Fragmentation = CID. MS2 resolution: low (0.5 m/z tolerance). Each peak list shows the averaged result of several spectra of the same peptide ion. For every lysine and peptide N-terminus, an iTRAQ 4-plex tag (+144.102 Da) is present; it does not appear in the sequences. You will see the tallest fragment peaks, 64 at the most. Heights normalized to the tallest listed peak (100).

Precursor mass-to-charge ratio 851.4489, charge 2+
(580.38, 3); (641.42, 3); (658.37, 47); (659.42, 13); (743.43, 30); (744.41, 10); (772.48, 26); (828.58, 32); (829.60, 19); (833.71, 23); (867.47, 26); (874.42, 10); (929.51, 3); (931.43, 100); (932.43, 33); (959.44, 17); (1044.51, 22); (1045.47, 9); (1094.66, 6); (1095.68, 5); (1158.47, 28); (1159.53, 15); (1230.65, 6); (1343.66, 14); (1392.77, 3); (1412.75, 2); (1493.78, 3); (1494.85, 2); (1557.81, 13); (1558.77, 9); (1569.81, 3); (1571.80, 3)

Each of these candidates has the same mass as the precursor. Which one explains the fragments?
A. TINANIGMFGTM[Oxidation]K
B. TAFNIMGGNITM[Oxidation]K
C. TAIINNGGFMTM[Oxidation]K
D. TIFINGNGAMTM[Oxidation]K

A, TINANIGMFGTM[Oxidation]K. b and y ions that find a matching peak: 9 for A, 0 for B, 6 for C and 1 for D.

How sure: 0.95
Interpreted peaks: 931.43: y7; 658.37: b5; 932.43: y7 M+1; 828.58: b7; 743.43: y5; 1158.47: y9; 1044.51: y8; 829.60: b7 M+1; 959.44: b8; 1159.53: y9 M+1; 1343.66: y11; 659.42: b5 M+1; 874.42: y6; 744.41: y5 M+1; 1045.47: y8 M+1; 641.42: b5-NH3